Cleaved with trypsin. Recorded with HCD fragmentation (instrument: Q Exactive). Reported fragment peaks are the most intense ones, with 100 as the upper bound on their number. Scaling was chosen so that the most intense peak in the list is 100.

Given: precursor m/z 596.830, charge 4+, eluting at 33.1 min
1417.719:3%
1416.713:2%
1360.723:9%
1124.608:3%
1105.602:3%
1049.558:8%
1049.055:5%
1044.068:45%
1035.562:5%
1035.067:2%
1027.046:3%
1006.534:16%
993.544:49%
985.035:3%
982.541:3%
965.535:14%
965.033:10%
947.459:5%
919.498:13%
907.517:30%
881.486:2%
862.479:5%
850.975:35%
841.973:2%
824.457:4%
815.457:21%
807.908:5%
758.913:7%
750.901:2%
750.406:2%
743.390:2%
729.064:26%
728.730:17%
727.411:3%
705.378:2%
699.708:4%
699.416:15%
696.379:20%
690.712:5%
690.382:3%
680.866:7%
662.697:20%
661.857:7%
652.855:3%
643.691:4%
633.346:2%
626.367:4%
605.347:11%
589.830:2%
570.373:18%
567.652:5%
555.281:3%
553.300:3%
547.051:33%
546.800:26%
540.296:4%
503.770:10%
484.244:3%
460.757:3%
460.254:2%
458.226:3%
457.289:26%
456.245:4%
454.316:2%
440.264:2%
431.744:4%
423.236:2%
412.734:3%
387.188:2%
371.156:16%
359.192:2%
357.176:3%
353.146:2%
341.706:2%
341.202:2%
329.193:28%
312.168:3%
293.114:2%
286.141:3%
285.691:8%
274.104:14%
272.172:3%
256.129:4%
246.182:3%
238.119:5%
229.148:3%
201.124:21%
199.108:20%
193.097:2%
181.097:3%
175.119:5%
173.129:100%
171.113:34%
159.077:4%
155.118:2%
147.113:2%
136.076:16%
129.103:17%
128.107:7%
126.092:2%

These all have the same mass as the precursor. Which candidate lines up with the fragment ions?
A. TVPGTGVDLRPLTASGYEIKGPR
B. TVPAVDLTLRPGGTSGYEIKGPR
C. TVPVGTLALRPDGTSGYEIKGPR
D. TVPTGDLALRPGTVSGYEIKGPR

Candidate D: TVPTGDLALRPGTVSGYEIKGPR. For the b and y ions, the match counts are 22 for A, 19 for B, 19 for C and 34 for D.

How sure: 99%
Peak annotations:
175.119	y1
272.172	y2
329.193	y3
457.289	y4
229.148	y4^2+
570.373	y5
285.691	y5^2+
699.416	y6
862.479	y7
431.744	y7^2+
919.498	y8
460.254	y8^2+
1006.534	y9
503.770	y9^2+
1105.602	y10
553.300	y10^2+
1360.723	y13
680.866	y13^2+
758.913	y14^2+
815.457	y15^2+
850.975	y16^2+
567.652	y16^3+
907.517	y17^2+
605.347	y17^3+
965.033	y18^2+
643.691	y18^3+
993.544	y19^2+
662.697	y19^3+
1044.068	y20^2+
696.379	y20^3+
728.730	y21^3+
546.800	y21^4+
201.124	b2
456.245	b5
589.830	b12^2+
312.168	y3-NH3
440.264	y4-NH3
341.202	y6-H2O^2+
750.406	y14-NH3^2+
841.973	y16-H2O^2+
985.035	y19-NH3^2+
1035.067	y20-H2O^2+
1035.562	y20-NH3^2+
173.129	a2
159.077	internal TG
171.113	internal PT-CO
181.097	internal PT-H2O
199.108	internal PT
238.119	internal PTG-H2O
256.129	internal PTG
274.104	internal TGD
286.141	internal GDL
293.114	internal YE
357.176	internal GDLA
371.156	internal PTGD
387.188	internal TGDL
454.316	internal LALR
484.244	internal PTGDL
555.281	internal PTGDLA
136.076	imm Y
460.757	y8^2+ iso1
547.051	y21^4+ iso1
729.064	y21^3+ iso1
750.901	y14-NH3^2+ iso1
965.535	y18^2+ iso1